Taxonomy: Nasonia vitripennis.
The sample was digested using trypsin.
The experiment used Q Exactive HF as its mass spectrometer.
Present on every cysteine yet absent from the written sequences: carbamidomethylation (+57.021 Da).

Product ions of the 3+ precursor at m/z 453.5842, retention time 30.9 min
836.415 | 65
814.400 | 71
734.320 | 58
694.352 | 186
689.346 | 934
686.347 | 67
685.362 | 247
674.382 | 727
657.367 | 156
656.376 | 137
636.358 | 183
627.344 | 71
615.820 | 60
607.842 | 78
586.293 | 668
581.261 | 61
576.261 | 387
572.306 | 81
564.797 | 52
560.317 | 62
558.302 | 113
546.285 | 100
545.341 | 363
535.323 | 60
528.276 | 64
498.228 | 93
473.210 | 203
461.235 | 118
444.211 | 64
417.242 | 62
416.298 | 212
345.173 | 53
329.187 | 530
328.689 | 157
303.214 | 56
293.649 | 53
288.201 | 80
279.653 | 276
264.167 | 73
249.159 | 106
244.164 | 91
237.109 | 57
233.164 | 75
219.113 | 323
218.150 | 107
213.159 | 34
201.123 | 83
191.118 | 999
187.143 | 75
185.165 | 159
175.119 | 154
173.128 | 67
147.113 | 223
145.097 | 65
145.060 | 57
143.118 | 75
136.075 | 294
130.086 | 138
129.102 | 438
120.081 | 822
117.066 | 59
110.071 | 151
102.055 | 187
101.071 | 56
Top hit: SGGRDLVEELRK - very high
Mods: none; Elemental formula: C56H99N19O20; Theoretical neutral mass: 1357.7314 Da
Fragment matches:
y1+ +K 147.11
y2+ +R 303.21
y3+ +L 416.30
y4+ +E 545.34
y5+ +E 674.38
y10++ 607.84
y11++ +G 636.36
b2+ +SG 145.06
b5+ +GRD 473.21
b5++ 237.11
b6+ +L 586.29
b6++ 293.65
b7+ +V 685.36
b8+ +E 814.40
y1-H2O+ 129.10
y1-NH3+ 130.09
y4-H2O++ 264.17
y5-H2O+ 656.38
y5-H2O++ 328.69
a2+ 117.07
a6+ 558.30
a7+ 657.37
internal-EELR 528.28
immonium E 102.06